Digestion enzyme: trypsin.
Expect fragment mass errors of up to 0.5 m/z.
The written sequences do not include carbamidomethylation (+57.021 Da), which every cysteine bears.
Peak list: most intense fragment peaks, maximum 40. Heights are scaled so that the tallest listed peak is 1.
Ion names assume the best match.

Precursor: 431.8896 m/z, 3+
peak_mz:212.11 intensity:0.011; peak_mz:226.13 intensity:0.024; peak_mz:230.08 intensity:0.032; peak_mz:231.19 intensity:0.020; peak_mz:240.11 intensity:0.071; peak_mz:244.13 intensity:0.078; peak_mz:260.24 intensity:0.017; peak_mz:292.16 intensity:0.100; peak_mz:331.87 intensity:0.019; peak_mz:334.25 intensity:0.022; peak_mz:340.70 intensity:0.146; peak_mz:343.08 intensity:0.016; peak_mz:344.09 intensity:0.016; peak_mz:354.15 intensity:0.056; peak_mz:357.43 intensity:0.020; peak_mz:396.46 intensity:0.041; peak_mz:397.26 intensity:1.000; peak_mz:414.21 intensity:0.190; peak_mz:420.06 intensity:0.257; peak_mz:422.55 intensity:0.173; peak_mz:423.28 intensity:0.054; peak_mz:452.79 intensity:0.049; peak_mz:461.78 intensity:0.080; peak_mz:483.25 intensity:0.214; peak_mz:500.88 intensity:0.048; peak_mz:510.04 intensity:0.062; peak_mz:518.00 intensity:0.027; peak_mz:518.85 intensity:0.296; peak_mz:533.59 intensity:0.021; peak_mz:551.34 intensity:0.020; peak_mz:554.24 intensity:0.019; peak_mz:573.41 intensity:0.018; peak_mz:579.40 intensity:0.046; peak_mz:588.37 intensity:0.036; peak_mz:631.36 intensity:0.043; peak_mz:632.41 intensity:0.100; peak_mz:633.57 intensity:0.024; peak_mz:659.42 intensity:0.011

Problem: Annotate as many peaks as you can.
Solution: y5²⁺ 292.16; y6²⁺ +P 340.70; y7²⁺ +L 397.26; y8²⁺ +E 461.78; y9²⁺ +N 518.85; b2-H2O 240.11; b3-H2O 354.15; b4-H2O 483.25; a2 230.08

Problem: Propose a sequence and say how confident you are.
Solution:
#1 EQNELPHGTIR [99%]